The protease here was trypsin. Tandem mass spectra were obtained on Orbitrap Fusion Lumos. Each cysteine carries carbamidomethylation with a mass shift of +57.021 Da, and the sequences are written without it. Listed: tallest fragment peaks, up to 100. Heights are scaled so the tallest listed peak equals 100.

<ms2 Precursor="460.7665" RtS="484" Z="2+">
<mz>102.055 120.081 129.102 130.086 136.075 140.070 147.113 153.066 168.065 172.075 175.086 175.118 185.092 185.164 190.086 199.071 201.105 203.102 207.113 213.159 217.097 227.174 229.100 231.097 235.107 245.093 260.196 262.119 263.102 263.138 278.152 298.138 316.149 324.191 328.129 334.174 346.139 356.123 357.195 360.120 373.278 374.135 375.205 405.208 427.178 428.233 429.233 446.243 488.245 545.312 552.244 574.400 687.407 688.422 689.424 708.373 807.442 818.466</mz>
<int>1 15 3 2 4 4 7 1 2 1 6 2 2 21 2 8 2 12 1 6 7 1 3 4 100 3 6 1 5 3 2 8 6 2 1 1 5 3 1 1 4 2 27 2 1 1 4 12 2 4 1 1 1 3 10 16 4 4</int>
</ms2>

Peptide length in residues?
It contains 8 residues.

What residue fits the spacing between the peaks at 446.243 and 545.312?
A gap of 99.069 fits valine (V), residue mass 99.068.

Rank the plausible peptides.
IVYVAPMK (prob. 99%)

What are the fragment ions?
m/z 129.102: y_1-H2O
m/z 130.086: y_1-NH3
m/z 136.075: imm. Y
m/z 147.113: y_1
m/z 185.164: a_2
m/z 213.159: b_2
m/z 278.152: y_2
m/z 334.174: internal YVA
m/z 357.195: y_3-H2O
m/z 375.205: y_3
m/z 428.233: y_4-H2O
m/z 446.243: y_4
m/z 545.312: y_5
m/z 708.373: y_6
m/z 807.442: y_7

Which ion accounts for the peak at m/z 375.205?
The peak at m/z 375.205 is assigned to y_3, which represents the last 3 residues (PMK), charge 1+.

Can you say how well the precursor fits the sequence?
The mass error is -1.8 ppm, as the calculated m/z is 460.7673.

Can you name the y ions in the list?
y1, y2, y3, y4, y5, y6 and y7.